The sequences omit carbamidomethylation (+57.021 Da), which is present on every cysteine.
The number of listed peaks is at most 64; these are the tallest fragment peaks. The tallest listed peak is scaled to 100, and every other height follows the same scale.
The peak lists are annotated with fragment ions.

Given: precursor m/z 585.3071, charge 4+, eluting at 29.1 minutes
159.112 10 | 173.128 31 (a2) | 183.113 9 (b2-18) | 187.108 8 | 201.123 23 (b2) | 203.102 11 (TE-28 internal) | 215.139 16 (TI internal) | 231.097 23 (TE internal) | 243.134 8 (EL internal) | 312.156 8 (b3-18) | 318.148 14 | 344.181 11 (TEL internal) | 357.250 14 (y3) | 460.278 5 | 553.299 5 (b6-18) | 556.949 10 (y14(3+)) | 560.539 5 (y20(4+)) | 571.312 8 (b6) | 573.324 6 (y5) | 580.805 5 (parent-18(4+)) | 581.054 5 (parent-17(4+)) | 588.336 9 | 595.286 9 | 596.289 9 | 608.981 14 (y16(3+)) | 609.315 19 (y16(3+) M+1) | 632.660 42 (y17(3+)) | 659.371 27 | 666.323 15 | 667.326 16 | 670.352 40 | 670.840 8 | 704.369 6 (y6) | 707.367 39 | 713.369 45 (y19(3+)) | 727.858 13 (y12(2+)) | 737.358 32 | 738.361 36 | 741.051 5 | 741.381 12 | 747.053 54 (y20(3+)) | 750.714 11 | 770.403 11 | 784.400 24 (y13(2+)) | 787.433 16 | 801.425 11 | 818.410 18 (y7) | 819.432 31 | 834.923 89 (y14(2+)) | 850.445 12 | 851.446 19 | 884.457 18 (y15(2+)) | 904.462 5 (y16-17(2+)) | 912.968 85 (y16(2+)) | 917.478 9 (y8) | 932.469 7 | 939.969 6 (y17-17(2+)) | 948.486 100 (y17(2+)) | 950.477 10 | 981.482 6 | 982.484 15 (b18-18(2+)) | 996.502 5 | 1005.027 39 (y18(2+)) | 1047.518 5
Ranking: {"VTELAGVTIDRHQ[Deamidated]VNMSEPIK": "fairly confident"}
Precursor error: -0.2 ppm
Backbone bonds with an ion: 14 of 20
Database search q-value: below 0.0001
Neutral mass: 2337.199 Da
Order taken from the database: D10-Q13, S17-E18, P19-K21

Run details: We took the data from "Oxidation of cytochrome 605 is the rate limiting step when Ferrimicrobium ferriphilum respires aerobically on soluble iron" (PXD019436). Sample origin: Ferrimicrobium acidiphilum DSM 19497. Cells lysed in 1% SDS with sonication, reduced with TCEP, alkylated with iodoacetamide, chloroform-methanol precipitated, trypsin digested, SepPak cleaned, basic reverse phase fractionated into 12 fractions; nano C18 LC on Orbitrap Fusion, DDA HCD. Conditions of this sample: strain: DSM 19497; material: cells. Proteins were cut into peptides with trypsin. For these measurements the instrument was Orbitrap Fusion and fragmentation was done by HCD.